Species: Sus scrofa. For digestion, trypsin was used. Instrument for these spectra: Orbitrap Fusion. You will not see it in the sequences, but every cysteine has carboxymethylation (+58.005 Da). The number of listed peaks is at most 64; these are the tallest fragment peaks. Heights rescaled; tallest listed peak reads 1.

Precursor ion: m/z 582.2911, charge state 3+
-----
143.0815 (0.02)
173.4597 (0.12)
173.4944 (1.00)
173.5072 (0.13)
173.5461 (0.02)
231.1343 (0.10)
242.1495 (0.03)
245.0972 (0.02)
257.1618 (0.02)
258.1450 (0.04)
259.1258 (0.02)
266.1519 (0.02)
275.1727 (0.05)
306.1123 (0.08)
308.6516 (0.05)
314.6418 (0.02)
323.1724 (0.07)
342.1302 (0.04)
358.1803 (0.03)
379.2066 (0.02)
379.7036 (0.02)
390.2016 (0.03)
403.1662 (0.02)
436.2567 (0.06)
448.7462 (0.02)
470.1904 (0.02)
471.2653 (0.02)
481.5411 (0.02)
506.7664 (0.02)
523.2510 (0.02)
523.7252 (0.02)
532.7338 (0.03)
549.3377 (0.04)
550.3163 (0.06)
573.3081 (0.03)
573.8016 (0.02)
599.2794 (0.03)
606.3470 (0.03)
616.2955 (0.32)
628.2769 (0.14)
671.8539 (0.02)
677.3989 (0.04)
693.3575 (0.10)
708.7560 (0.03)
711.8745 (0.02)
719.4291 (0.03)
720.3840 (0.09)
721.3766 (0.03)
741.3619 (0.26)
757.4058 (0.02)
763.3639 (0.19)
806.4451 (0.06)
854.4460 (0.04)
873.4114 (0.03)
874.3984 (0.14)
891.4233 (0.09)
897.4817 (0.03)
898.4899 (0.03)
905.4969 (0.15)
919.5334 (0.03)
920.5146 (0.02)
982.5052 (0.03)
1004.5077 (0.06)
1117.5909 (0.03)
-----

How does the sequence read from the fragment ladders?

With a charge of 3+, the precursor at m/z 582.2911 amounts to 1743.851 Da as a neutral molecule.

y series, C-terminal residue first, counted from water plus a proton (19.018):
y2 275.1727: +256.1549 = a gap consistent with K + Q
y3 390.2016: +115.0289 = D
y5 616.2955: +226.0939 = a gap consistent with E + P
y6 763.3639: +147.0684 = F
y7 891.4233: +128.0594 = Q
y8 1004.5077: +113.0844 = L/I
y9 1117.5909: +113.0832 = L/I
Taking the last y ion from MH+ leaves 627.27 = an unresolved gap

b ladder (N-terminus first), start = proton (1.007):
b2 143.0815: +142.0742 = a gap consistent with A + A
b3 306.1123: +163.0308 = M(+31.99)
b4 403.1662: +97.0539 = P
b6 628.2769: +225.1107 = a gap consistent with P + Q
b7 741.3619: +113.0850 = L/I
b8 854.4460: +113.0841 = L/I
b9 982.5052: +128.0592 = Q

From these steps alone: [gap 142.0742]M[Dioxidation]P[gap 225.1107]LLQF[gap 226.0939]D[gap 256.1549]. Each L may be isoleucine.

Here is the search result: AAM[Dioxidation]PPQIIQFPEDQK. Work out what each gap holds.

AA weighs 142.074, for the gap of 142.0742.
PQ weighs 225.111, for the gap of 225.1107.
PE weighs 226.095, for the gap of 226.0939.
QK weighs 256.154, for the gap of 256.1549.
The whole peptide comes to 1743.850 Da, against 1743.851 measured.

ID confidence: fairly confident
Explained peaks:
b2: 143.0815
y2-H2O: 257.1618
y2-NH3: 258.1450
y2: 275.1727
b3: 306.1123
y5²⁺: 308.6516
int. PPQ: 323.1724
int. PED: 342.1302
y3: 390.2016
b4: 403.1662
int. PPQI: 436.2567
int. PEDQ: 470.1904
int. PPQII: 549.3377
y5: 616.2955
b6: 628.2769
y11²⁺: 671.8539
int. PPQIIQ: 677.3989
y12-NH3²⁺: 711.8745
y12²⁺: 720.3840
b7: 741.3619
y6: 763.3639
b8: 854.4460
y7-H2O: 873.4114
y7-NH3: 874.3984
y7: 891.4233
b9: 982.5052
y8: 1004.5077
y9: 1117.5909